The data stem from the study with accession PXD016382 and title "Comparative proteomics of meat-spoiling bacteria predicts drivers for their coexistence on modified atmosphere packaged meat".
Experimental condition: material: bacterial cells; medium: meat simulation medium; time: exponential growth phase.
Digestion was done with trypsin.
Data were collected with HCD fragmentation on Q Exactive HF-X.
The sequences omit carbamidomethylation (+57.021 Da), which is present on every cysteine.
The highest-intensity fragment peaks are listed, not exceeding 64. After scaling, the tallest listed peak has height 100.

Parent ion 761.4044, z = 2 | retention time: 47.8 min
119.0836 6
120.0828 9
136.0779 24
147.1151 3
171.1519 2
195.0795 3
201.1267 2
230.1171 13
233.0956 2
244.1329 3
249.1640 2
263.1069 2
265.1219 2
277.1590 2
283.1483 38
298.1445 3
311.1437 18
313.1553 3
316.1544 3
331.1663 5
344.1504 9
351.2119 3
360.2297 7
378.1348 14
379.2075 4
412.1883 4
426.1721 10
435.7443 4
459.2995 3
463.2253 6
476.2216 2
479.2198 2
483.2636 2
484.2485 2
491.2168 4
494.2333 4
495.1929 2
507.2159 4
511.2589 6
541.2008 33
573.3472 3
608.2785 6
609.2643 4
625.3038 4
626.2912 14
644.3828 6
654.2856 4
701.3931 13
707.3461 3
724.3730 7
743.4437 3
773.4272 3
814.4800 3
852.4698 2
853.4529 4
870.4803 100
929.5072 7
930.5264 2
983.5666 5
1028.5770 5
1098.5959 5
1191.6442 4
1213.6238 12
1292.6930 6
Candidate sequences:
1. TQTYVDIPLSGEAK - 0.99
Modifications: none; Chemical formula: C67H108N16O24; Mass error: +14.5 ppm; Share of listed intensity explained: 19%; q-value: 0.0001; Order not shown by the fragments: T1-Q2, P8-A13
Assigned peaks:
immonium Y	136.08
y(1)	147.12
y(2)-NH3	201.13
b(2)	230.12
b(3)-H2O	313.16
b(3)	331.17
b(4)-H2O	476.22
b(4)	494.23
y(7)	701.39
y(8)	814.48
y(9)	929.51
y(10)	1028.58
y(11)	1191.64
y(12)	1292.69
Another precursor seems to contribute: YFDDIPEANVNVK, charge 2, m/z 762.38; its peaks: b(2) 311.14, y(3) 360.23, b(3) 426.17, y(4) 459.30, b(4) 541.20, y(5) 573.35, y(6) 644.38, b(5) 654.29, y(7) 773.43, y(8) 870.48, y(9) 983.57, y(10) 1098.60, y(11) 1213.62